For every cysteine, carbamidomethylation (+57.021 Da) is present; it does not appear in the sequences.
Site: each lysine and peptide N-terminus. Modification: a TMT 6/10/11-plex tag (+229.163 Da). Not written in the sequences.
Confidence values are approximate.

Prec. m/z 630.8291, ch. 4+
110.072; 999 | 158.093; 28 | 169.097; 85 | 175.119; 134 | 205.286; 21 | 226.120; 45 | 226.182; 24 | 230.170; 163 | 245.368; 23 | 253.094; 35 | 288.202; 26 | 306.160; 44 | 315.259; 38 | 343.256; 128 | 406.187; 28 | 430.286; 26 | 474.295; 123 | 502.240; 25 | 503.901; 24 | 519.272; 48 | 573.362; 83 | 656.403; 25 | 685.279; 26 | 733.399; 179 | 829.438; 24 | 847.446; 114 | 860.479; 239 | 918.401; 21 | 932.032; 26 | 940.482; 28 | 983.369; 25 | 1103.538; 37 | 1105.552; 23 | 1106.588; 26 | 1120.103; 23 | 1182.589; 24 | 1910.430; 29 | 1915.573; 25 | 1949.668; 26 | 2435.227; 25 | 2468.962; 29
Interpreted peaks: immonium H 110.072, b6+ 860.479, y6+ 733.399, cleaved tag 230.170, y1+ 175.119, b1+ 343.256, b2+ 474.295, y7+ 847.446, int. PA 169.097, b3+ 573.362, y4+ 519.272, int. GPA 226.120, a1+ 315.259, int. DH 253.094, y3+ 406.187, y1-NH3+ 158.093, b4-H2O+ 656.403, y4-NH3+ 502.240, y7-H2O+ 829.438
ID: LMVTADHGPAVSGAHNTIICAR
Confidence: probable
Other possibilities: none
Elemental formula: C104[13C]4H179N32[15N]O32S2 | Monoisotopic mass: 2519.2940 Da | Mass error: -2.7 ppm | Intensity explained: 81% | Bond coverage: 9 of 21 | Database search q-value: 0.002 | Source protein: ATP-citrate synthase (ACLY, P53396) | Measured neutral mass: 2519.287 Da | Order not shown by the fragments: T4-D6, H7-H15, T17-I18, C20-A21

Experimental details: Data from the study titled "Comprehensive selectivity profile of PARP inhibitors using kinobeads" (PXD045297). Origin (species): Homo sapiens. Sample conditions: material: lysate mix of HEK293, K-562, HepG2 cells and placenta; method: kinobeads pull-down, TMT labelled. The protease used was trypsin.